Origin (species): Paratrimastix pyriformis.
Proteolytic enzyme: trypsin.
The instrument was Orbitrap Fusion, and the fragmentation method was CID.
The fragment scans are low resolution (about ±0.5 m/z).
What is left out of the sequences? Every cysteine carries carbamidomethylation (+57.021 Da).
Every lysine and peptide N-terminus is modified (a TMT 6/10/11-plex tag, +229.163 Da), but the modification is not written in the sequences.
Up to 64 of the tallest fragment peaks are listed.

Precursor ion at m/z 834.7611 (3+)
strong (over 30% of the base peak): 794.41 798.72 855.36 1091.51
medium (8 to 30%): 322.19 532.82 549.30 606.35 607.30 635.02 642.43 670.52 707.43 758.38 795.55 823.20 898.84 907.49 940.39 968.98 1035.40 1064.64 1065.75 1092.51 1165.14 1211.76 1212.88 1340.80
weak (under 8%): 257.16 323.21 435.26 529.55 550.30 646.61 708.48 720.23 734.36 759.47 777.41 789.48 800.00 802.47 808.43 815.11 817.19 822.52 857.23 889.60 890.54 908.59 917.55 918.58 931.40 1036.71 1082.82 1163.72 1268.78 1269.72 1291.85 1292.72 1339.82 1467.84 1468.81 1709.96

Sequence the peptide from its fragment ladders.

The uncharged mass of the precursor at m/z 834.7611 (3+) is 2501.261 Da.

y ladder as read from the C-terminus, with water plus a proton (19.018) as the base:
y2 322.19: +303.17 = a gap that could be F + R, or M(+15.99) + R
y3 435.26: +113.07 = L/I
y4 549.30: +114.04 = N
y5 606.35: +57.05 = G
y6 707.43: +101.08 = T
y7 794.41: +86.98 = S
y8 907.49: +113.08 = L/I
y9 1035.40: +127.91 = Q
y10 1163.72: +128.32 = Q
What is left from the last y ion to MH+: 1338.55 = a gap of unknown composition

Start at 1.007 (a proton) and follow the b series from the N-terminus:
b ion 642.43: +641.42 = a gap of unknown composition
b ion 802.47: +160.04 = C(+57.02)
b ion 917.55: +115.08 = D
b ion 1064.64: +147.09 = F
b ion 1211.76: +147.12 = F
b ion 1467.84: +256.08 = possibly Q + Q

Joining the ladders at b 1211.76 and y 1163.72: 127.80 = a gap that could be Q, or A + G

Together the steps give (641.42 Da)CDFF(127.80 Da)QQLSTGNL(303.17 Da), with each open stretch written as its mass. I and L are not distinguished.

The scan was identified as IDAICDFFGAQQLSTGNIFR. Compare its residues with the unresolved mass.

The gap of 641.42 is [TMT6plex]-IDAI, calculated 641.395.
The gap of 127.80 is GA, calculated 128.059.
The gap of 303.17 is FR, calculated 303.170.
Total: 2501.258 Da calculated, 2501.261 Da from the precursor.

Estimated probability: 99%
Assigned peaks: {"y2": 322.19, "y3": 435.26, "y4": 549.30, "y5": 606.35, "y6": 707.43, "y7": 794.41, "y8": 907.49, "y9": 1035.40, "y10": 1163.72, "y12++": 646.61, "y16++": 931.40, "b4": 642.43, "b5": 802.47, "b6": 917.55, "b7": 1064.64, "b7++": 532.82, "b8": 1211.76, "b9++": 635.02, "b10++": 670.52, "b11": 1467.84, "b11++": 734.36, "b12++": 798.72, "b13++": 855.36, "b14++": 898.84, "b18++": 1091.51, "y7-NH3": 777.41, "b12-H2O++": 789.48, "y4 13C": 550.30, "y5 13C": 607.30, "y6 13C": 708.48, "y7 13C": 795.55, "y8 13C": 908.59, "b6 13C": 918.58, "b7 13C": 1065.75, "b8 13C": 1212.88, "b11 13C": 1468.81}